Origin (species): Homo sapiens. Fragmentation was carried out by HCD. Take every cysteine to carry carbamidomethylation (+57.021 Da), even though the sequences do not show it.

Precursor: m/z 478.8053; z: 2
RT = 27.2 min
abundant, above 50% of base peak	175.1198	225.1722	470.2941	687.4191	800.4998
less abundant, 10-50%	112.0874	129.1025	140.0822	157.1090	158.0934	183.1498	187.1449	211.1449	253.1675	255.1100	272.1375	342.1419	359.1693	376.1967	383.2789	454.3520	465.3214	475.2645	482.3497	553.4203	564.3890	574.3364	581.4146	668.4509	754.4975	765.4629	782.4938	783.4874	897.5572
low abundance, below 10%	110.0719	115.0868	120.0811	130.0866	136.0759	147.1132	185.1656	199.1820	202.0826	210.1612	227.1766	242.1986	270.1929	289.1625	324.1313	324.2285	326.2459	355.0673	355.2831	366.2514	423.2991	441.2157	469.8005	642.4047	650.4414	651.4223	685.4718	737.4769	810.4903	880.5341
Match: RLIVVSNR
Certainty: near certain, 99%
Modifications: none
Molecular formula: C41H77N15O11
Calculated monoisotopic mass: 955.5927 Da
Matched intensity: 73%
Backbone bonds with an ion: 7 of 7
Protein match: Signal transducer and activator of transcription 2 (STAT2, P52630)
Residues: 694-701
Protein's organism: Homo sapiens
Order taken from the database: none
Fragment ions: 112.0874 -> immonium R-NH3 | 157.1090 -> y1-H2O | 158.0934 -> y1-NH3 | 175.1198 -> y1 | 199.1820 -> int(LI-CO) | 202.0826 -> int(SN) | 227.1766 -> int(LI) | 242.1986 -> a2 | 253.1675 -> b2-NH3 | 270.1929 -> b2 | 272.1375 -> y2-NH3 | 289.1625 -> y2 | 326.2459 -> int(LIV) | 355.2831 -> a3 | 359.1693 -> y3-NH3 | 366.2514 -> b3-NH3 | 376.1967 -> y3 | 383.2789 -> b3 | 454.3520 -> a4 | 465.3214 -> b4-NH3 | 469.8005 -> parent-H2O^2 | 470.2941 -> parent-NH3^2 | 475.2645 -> y4 | 482.3497 -> b4 | 553.4203 -> a5 | 564.3890 -> b5-NH3 | 574.3364 -> y5 | 581.4146 -> b5 | 650.4414 -> b6-H2O | 651.4223 -> b6-NH3 | 668.4509 -> b6 | 687.4191 -> y6 | 754.4975 -> a7 | 765.4629 -> b7-NH3 | 782.4938 -> b7 | 783.4874 -> y7-NH3 | 800.4998 -> y7